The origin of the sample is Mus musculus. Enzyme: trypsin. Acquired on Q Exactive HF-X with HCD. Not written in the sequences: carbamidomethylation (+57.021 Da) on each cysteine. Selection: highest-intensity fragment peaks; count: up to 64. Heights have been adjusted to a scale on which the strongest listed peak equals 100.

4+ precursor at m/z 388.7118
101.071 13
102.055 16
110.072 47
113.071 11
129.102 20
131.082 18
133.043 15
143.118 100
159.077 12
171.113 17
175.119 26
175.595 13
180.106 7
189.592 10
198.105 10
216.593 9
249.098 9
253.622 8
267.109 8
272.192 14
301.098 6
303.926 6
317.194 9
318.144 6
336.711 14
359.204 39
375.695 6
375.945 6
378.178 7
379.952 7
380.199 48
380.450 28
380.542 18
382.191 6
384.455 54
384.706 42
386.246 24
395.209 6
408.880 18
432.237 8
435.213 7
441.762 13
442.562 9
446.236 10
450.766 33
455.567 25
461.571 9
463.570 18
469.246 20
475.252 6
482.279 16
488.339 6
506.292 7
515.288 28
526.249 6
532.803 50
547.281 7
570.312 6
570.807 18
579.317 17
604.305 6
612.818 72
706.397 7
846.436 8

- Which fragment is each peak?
  175.12 [y1 +R], 272.19 [y4++ +VLR], 336.71 [y5++ +E], 386.25 [y6++ +V], 450.77 [y7++ +E], 515.29 [y8++ +E], 579.32 [y9++ +Q], 432.24 [y10+++ +H], 475.25 [y11+++ +E], 395.21 [b3 +KEH], 198.11 [b3++], 441.76 [y7-H2O++], 506.29 [y8-H2O++], 570.31 [y9-H2O++], 570.81 [y9-NH3++], 378.18 [b3-NH3], 189.59 [b3-NH3++], 253.62 [b4-NH3++], 318.14 [b5-NH3++], 384.46 [p-NH3++++], 101.07 [imm Q], 102.06 [imm E], 110.07 [imm H], 384.71 [p-NH3++++ M+1]

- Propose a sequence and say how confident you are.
  1. KEHQEEVEVLRR: 99%